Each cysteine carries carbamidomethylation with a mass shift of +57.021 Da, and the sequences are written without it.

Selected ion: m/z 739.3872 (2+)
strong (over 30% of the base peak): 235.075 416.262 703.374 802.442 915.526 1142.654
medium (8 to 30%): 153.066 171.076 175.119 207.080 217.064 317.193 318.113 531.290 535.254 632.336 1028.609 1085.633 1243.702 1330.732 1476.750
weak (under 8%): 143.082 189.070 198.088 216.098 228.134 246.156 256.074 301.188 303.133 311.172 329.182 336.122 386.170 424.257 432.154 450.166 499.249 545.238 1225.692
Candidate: M[+15.9949]STGGILVATDVAAR [firm]
PTMs: oxidation on M1
Formula: C61H108N18O22S
Precursor error: -0.5 ppm
Intensity explained: 91%
Order not fixed by the main ion series: none
Peak assignments: int(AA) 143.082, b(2)-CH4SO 171.076, y(1) 175.119, int(TGG-H2O) 198.088, a(2) 207.080, int(TGG) 216.098, b(2)-H2O 217.064, int(GGI) 228.134, b(2) 235.075, y(2) 246.156, y(3) 317.193, b(3)-H2O 318.113, int(TGGI) 329.182, b(3) 336.122, b(5)-CH4SO 386.170, y(4) 416.262, b(5)-H2O 432.154, b(5) 450.166, b(6)-CH4SO 499.249, y(5) 531.290, b(6)-H2O 545.238, y(6) 632.336, y(7) 703.374, y(8) 802.442, y(9) 915.526, y(10) 1028.609, y(11) 1085.633, y(12) 1142.654, y(13)-H2O 1225.692, y(13) 1243.702, y(14) 1330.732

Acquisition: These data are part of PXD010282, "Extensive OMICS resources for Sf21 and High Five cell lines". The study's record names Spodoptera frugiperda and Trichoplusia ni. The sample: strain: Sf21; material: cells; extract: tryptic peptides, high pH reversed-phase prefractionated; method: MaxQuant Andromeda peak list, HCD FTMS. Protease: trypsin. Where isotope peaks gave a fragment's charge, it was converted to its singly charged m/z.